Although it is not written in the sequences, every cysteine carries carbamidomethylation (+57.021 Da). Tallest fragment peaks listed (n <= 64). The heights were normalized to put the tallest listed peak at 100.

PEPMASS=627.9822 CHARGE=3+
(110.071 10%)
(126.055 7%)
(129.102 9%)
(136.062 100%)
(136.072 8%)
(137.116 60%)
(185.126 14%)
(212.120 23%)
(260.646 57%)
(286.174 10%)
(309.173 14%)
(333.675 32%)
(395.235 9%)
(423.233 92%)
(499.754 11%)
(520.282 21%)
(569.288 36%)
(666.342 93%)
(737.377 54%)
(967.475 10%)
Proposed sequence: R[Label:13C(6)15N(4)]NAAPPPSNTEAPPGETR[Label:13C(6)15N(4)] (prob. 99%)
Modifications: a heavy SILAC label on R1 and a heavy SILAC label on R18; Precursor error: +0.2 ppm; Bond coverage: 9 of 17; Measured neutral mass: 1880.925 Da; Stretches of unproven order: R1-A4, P7-N9, T10-E11, P14-E16
Fragment ions:
m/z 666.342: y(6)
m/z 423.233: b(4)
m/z 260.646: b(5)^2+
m/z 737.377: y(7)
m/z 569.288: y(5)
m/z 333.675: y(6)^2+
m/z 212.120: b(4)^2+
m/z 520.282: b(5)
m/z 185.126: y(1)
m/z 309.173: b(6)^2+
m/z 499.754: b(10)-H2O^2+
m/z 286.174: y(2)
m/z 967.475: y(9)
m/z 395.235: a(4)

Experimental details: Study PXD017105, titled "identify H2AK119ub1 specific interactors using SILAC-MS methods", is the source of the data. The sample was obtained from Homo sapiens. Sample conditions: strain: HEK293T; material: nuclear extract pull-down; extract: mononucleosome pull-down, in-gel digest; bait: H2AK119ub1 mononucleosome and unmodified H2A mononucleosome mixed. Enzymatic digestion was performed using trypsin. Tandem mass spectra were obtained on Q Exactive by means of HCD fragmentation.